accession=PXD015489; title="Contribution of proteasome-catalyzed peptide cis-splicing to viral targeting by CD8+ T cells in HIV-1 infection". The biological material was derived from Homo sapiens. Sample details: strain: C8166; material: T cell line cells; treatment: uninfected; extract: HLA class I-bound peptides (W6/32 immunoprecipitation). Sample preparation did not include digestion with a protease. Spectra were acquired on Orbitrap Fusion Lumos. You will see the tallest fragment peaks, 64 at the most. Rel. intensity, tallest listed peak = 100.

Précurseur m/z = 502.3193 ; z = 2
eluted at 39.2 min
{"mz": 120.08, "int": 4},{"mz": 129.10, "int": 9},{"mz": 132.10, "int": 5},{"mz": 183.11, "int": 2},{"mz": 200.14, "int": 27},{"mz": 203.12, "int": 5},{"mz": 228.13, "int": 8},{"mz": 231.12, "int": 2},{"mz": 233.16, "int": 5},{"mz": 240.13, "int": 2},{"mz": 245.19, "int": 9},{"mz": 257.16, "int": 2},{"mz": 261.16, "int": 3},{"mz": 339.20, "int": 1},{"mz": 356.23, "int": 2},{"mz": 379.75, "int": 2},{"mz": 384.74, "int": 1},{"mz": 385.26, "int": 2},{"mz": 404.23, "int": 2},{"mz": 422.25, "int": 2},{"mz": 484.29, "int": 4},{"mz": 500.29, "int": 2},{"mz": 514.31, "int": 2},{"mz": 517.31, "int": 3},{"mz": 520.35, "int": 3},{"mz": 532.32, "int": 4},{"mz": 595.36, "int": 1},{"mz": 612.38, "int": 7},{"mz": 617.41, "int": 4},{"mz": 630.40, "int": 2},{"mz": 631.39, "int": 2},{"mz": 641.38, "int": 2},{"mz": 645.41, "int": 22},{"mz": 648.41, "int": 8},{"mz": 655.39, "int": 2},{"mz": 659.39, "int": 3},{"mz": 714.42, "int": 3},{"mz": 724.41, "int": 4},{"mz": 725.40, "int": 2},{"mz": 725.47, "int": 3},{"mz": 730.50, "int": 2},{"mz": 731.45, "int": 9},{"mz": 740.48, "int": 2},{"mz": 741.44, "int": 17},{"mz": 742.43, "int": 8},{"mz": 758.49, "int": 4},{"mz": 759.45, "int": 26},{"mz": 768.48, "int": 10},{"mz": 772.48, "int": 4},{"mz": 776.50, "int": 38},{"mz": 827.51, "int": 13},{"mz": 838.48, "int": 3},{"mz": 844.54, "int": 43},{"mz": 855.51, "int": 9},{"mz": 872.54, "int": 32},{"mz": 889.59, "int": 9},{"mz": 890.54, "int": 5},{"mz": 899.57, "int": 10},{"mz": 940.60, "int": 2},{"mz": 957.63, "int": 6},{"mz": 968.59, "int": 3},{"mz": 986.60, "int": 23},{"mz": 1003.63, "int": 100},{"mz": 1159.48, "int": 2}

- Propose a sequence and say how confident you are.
  1) NLKQKFIL, probability 99%

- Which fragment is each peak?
  precursor+ at 1003.63 | a7+ at 844.54 | y6+ at 776.50 | b7+ at 872.54 | a2+ at 200.14 | b6+ at 759.45 | b6-H2O+ at 741.44 | b7-NH3+ at 855.51 | y2+ at 245.19 | a6+ at 731.45 | y7+ at 889.59 | b6-NH3+ at 742.43 | b2+ at 228.13 | y5+ at 648.41 | b5+ at 612.38 | y1+ at 132.10 | b4+ at 484.29 | Imm-F at 120.08 | KQKF internal at 532.32 | y4+ at 520.35 | QKFI internal at 517.31 | QKF internal at 404.23 | y5-NH3+ at 631.39 | b3+ at 356.23 | KQK internal at 385.26 | b5-NH3+ at 595.36 | b3-NH3+ at 339.20